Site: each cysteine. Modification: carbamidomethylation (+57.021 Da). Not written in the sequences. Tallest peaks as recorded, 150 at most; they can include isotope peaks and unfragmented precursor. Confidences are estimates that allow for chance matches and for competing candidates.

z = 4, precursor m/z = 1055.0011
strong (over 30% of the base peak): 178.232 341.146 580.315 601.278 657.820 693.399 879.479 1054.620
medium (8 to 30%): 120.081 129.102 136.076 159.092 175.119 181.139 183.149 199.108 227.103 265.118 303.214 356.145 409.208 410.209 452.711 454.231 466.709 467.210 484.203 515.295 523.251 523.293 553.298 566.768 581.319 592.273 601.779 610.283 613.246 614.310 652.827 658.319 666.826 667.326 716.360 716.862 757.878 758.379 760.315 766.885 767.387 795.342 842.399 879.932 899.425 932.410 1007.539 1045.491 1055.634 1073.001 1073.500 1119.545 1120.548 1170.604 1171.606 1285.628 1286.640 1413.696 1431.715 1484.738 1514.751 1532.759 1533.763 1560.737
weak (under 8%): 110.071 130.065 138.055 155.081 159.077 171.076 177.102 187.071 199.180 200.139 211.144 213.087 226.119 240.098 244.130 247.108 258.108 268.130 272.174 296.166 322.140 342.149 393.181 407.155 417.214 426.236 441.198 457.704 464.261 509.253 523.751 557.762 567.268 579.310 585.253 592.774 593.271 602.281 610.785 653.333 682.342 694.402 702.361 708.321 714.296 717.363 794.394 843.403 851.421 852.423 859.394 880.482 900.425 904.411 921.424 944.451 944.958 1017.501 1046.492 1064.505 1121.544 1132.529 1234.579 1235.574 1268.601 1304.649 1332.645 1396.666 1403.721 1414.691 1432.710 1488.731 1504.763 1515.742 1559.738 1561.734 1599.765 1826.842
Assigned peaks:
immonium H	110.071
immonium F	120.081
immonium Y	136.076
immonium W	159.092
y1	181.139
internal-TP	199.108
internal-PE	227.103
internal-EQ-H2O	240.098
internal-EQ	258.108
y2	296.166
internal-PEE	356.145
y3-NH3	393.181
internal-QDY	407.155
y3	410.209
b7-H2O++	457.704
b7++	466.709
b7++ iso1	467.210
internal-PEEQ	484.203
b8++	523.251
y4	523.293
b8++ iso1	523.751
b9-H2O++	557.762
b9++	566.768
b9++ iso1	567.268
y5	580.315
y5 iso1	581.319
b10-H2O++	601.278
b10-H2O++ iso1	601.779
b10-H2O++ iso2	602.281
b10++	610.283
b10++ iso1	610.785
internal-PEEQE	613.246
b11-H2O++	657.820
b11-H2O++ iso1	658.319
b11++	666.826
b11++ iso1	667.326
y6	693.399
y6 iso1	694.402
b5	708.321
b12++	716.360
b12++ iso1	716.862
b12++ iso2	717.363
b13-H2O++	757.878
b13-H2O++ iso1	758.379
internal-PEEQEF	760.315
b13++	766.885
b13++ iso1	767.387
y7	879.479
b15++	879.932
y7 iso1	880.482
a7	904.411
b7	932.410
b16++	944.451
b16++ iso1	944.958
y8	1007.539
a8	1017.501
b8	1045.491
b8 iso1	1046.492
b18++	1073.001
b18++ iso1	1073.500
b9	1132.529
y9	1170.604
y9 iso1	1171.606
y10-NH3	1268.601
y10	1285.628
y10 iso1	1286.640
a11	1304.649
b11	1332.645
y11-NH3	1396.666
a12	1403.721
y11	1413.696
y11 iso1	1414.691
b12	1431.715
b12 iso1	1432.710
a13	1504.763
b13-H2O	1514.751
b13-H2O iso1	1515.742
b13	1532.759
b13 iso1	1533.763
y15	1826.842
Proposed sequence: CR[+6.0201]EQQSHLSSIVTPEEQEFVNNNAQDYQWIGLNDR[+6.0201]
Probability correct: 0.99
Molecular formula: C166[13C]12H270N54O63S
Theoretical neutral mass: 4215.9707 Da
Matched intensity: 64%
Backbone bonds with an ion: 23 of 34
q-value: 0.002
Source protein: Aggrecan core protein (ACAN, P16112)
Location: 2348-2382
Organism: Homo sapiens
Order not fixed by the main ion series: C1-Q5, S6-H7, P14-E15, Q17-E18, F19-V20, N21-A24

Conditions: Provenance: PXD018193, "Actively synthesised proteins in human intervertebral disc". The sample under study is from Homo sapiens. Sample conditions: material: nucleus pulposus; clinical group: adolescent idiopathic scoliosis (young, non-degenerated); treatment: ex vivo explant culture with heavy arginine and lysine in hypoxia (1% oxygen); time: 7 days; medium: arginine- and lysine-free alpha-MEM with 10% dialysed FBS, Arg6 and Lys4. The sample was digested using trypsin. Fragmentation was carried out by HCD, with Orbitrap Fusion Lumos as the instrument.